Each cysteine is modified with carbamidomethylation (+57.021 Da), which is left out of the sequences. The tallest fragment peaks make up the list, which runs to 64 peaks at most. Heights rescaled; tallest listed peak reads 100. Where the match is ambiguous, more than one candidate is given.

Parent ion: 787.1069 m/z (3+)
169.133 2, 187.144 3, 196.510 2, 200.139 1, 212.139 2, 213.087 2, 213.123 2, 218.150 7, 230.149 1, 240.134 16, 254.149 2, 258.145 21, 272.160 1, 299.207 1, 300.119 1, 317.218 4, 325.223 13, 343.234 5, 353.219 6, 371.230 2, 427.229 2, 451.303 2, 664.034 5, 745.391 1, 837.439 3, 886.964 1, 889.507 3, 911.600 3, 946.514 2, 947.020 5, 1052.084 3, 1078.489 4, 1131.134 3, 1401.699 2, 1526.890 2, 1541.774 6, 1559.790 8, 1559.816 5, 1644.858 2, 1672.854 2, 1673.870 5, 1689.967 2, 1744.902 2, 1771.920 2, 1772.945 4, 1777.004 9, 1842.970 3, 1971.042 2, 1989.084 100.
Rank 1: VGTLPDSYSQMLRPILSAIVAK
How sure: 90%
Also possible: none close
Precursor mass error: +0.3 ppm; Source protein: Exportin-T (SMACR_02296, A0A8S8ZLK7); Organism: Sordaria macrospora; Measured neutral mass: 2358.299 Da; Residues whose order the peaks leave open: V1-T3, S9-R13, P14-L16, S17-I19, A21-K22
Fragment matches: y2 218.150 | y3 317.218 | y9 911.600 | y14 1526.890 | y15 1689.967 | y16 1777.004 | y17²⁺ 946.514 | y18 1989.084 | b3 258.145 | b4 371.230 | b16 1771.920 | y2-H2O 200.139 | y3-H2O 299.207 | b3-H2O 240.134 | b4-H2O 353.219 | a3 230.149 | a4 343.234 | internal PD 213.087 | internal GTL-H2O 254.149 | internal GTL 272.160 | internal PDS 300.119

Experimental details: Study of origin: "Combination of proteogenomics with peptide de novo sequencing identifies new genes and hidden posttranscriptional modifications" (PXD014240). Derived from Sordaria macrospora. Digestion protease: trypsin.